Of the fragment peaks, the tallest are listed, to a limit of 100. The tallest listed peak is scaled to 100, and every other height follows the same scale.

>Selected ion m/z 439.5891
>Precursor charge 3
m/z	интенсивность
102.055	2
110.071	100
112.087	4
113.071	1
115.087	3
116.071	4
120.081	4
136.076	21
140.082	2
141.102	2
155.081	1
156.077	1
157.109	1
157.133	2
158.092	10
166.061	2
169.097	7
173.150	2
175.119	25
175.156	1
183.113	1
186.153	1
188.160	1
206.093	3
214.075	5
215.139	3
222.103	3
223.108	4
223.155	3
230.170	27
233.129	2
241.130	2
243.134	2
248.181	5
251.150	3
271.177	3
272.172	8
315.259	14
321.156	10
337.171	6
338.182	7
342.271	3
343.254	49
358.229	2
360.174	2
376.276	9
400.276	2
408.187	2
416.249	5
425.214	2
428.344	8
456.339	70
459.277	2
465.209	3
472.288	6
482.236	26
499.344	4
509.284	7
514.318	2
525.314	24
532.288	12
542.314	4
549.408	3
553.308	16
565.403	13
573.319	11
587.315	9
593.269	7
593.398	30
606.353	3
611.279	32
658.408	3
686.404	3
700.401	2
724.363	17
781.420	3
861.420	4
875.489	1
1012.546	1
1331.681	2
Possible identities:
  [TMT6plex]-IIHLEGSYR (99%)
Modified residues: a TMT 6/10/11-plex tag on the N-terminus; Theoretical neutral mass: 1315.7451 Da; Explained intensity: 69%; Backbone bonds with an ion: 8 of 8; Stretches of unproven order: none
Fragment matches:
110.071: imm. H
456.339: b2+
343.254: b1+
611.279: y5+
593.398: b3+
230.170: cleaved tag
482.236: y4+
175.119: y1+
136.076: imm. Y
724.363: y6+
315.259: a1+
565.403: a3+
158.092: y1-NH3+
321.156: y2-NH3+
428.344: a2+
338.182: y2+
593.269: y5-H2O+
112.087: imm. R-NH3
861.420: y7+
465.209: y4-NH3+
215.139: int. LE-CO
251.150: int. IH
223.155: int. IH-CO
243.134: int. LE
408.187: y3-NH3+
102.055: imm. E
425.214: y3+
157.109: y1-H2O+

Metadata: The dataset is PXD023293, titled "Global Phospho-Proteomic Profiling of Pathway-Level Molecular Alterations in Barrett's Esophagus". The biological material was derived from Homo sapiens. Sample conditions: material: esophageal biopsy; multiplexed: Barrett's esophagus, paired adjacent normal and non-Barrett's control biopsies. Proteolytic enzyme: trypsin. Note that the instrument was Q Exactive HF-X. Note that fragments of known charge are reported as if singly charged.